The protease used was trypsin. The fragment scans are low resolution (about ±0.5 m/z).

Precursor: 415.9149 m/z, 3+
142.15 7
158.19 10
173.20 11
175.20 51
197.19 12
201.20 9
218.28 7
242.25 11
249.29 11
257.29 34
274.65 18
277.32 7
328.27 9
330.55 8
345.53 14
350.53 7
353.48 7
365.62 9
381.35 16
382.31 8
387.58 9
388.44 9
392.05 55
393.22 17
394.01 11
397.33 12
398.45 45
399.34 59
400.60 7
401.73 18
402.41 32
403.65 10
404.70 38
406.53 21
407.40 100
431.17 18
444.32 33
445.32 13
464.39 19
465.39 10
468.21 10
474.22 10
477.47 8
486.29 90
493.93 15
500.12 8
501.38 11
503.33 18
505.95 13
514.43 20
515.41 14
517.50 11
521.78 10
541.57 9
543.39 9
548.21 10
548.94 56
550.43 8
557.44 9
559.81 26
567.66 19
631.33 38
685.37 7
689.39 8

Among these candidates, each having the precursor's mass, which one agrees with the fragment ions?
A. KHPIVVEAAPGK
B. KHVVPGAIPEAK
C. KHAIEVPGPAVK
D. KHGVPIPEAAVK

B: KHVVPGAIPEAK. Looking at matched b and y ions, we get 4 for A, 13 for B, 5 for C and 6 for D.

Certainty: 0.99
Labelled peaks:
y8 2+: 392.05
y4: 444.32
b4: 464.39
b8 2+: 401.73
b7 2+: 345.53
y4 M+1: 445.32
b5-H2O: 543.39
y5: 557.44
b7: 689.39
y7: 685.37
y2: 218.28